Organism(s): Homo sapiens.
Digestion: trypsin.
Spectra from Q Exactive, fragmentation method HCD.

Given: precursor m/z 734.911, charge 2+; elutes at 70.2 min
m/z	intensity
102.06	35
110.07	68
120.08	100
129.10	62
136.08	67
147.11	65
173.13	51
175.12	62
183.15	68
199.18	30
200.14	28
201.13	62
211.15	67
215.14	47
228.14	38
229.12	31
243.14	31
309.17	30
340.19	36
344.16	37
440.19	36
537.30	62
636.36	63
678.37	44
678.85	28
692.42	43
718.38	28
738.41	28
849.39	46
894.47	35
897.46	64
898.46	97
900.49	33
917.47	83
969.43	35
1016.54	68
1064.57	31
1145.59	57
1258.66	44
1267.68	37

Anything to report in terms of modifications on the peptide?
Yes. Modification list: carbamidomethylation on C6.

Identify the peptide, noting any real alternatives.
- LPLEVC[+57.0215]NIVAGQR: 99%

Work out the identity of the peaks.
y1 (175.12) | y8 (917.47) | y9 (1016.54) | y10 (1145.59) | y11 (1258.66) | y12^2 (678.37) | b2 (211.15) | a2 (183.15) | internal VAG (228.14) | internal PLE (340.19) | imm. E (102.06)

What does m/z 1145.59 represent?
m/z 1145.59, ion y10, the last 10 residues (EVCNIVAGQR), charge 1+.